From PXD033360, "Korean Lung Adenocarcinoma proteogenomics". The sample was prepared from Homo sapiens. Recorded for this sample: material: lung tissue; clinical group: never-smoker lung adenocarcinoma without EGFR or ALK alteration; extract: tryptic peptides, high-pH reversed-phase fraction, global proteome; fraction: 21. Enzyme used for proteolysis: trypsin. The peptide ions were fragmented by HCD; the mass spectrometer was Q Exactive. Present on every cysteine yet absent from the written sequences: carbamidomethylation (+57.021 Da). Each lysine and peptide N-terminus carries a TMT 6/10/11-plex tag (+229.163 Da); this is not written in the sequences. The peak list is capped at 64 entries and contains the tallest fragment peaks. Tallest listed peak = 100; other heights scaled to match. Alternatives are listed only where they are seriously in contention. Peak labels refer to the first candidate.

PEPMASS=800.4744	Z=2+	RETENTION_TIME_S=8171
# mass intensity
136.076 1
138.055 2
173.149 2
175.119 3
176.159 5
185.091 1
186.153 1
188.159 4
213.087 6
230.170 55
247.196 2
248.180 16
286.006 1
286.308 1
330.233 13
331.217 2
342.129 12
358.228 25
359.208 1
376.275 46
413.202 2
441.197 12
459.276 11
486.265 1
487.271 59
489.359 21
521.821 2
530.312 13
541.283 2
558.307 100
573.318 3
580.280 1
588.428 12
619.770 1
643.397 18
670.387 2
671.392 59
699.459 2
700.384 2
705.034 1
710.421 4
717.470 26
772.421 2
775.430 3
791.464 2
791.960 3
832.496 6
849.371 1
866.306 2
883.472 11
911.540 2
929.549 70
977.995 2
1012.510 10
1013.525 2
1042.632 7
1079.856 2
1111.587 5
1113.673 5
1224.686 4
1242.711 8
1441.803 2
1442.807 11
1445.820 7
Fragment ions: y1+ +K 376.275; y2+ +I 489.359; y3+ +V 588.428; y4+ +E 717.470; y5+ +D 832.496; y6+ +P 929.549; y7+ +I 1042.632; y7++ 521.821; y8+ +A 1113.673; y9+ +E 1242.711; b1+ +Q 358.228; b2+ +E 487.271; b3+ +A 558.307; b4+ +I 671.392; b6+ +PD 883.472; b7+ +E 1012.510; b8+ +V 1111.587; y4-H2O+ 699.459; y6-H2O+ 911.540; b3-NH3+ 541.283; a1+ 330.233; a2+ 459.276; a3+ 530.312; a4+ 643.397; precursor-H2O++ 791.464; precursor-NH3++ 791.960; int(PD-CO) 185.091; int(PD) 213.087; int(PDE) 342.129; int(PDEV) 441.197; cleaved tag 230.170
Ranking:
1. QEAIPDEVIK	confident, 99%
Mods: only the fixed ones
Chemical formula: C66[13C]8H124N14[15N]2O22
Calculated mass: 1598.9285 Da
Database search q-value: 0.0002
Protein: Insulin-degrading enzyme (IDE, P14735)
Measured neutral mass: 1598.934 Da
Residues the ladder does not order: none